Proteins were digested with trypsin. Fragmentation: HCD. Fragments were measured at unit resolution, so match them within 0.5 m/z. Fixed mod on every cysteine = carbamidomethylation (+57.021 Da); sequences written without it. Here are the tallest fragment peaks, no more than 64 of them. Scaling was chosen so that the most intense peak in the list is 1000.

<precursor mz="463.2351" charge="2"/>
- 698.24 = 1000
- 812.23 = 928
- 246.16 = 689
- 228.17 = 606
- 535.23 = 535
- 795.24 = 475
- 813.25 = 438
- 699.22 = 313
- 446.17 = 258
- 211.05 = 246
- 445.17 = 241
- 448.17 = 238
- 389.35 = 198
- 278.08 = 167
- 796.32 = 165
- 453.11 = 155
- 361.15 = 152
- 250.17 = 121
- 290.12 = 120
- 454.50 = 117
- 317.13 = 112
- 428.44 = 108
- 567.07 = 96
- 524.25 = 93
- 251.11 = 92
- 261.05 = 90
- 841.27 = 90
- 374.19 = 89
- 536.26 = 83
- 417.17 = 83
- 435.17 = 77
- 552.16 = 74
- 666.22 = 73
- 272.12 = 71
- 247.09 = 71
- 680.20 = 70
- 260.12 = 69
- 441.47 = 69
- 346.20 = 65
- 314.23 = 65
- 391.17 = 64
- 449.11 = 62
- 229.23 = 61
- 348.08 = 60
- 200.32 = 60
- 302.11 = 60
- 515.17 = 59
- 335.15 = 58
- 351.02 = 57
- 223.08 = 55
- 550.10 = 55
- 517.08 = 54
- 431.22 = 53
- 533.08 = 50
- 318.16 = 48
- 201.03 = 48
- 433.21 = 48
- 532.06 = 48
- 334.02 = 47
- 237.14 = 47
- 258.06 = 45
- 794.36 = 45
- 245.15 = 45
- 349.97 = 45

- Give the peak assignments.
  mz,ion
246.16,y2
361.15,y3
448.17,y4
535.23,y5
698.24,y6
812.23,y7
228.17,b2
391.17,b3
680.20,b6
431.22,y4-NH3
794.36,y7-H2O
211.05,b2-NH3
374.19,b3-NH3
454.50,prec-H2O 2+
449.11,y4 M+1
536.26,y5 M+1
699.22,y6 M+1
813.25,y7 M+1

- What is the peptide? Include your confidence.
  #1 INYSSDVK (prob. 99%)

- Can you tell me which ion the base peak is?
  The ion at m/z 698.24 is y6, corresponding to the last 6 residues (YSSDVK), charge 1+.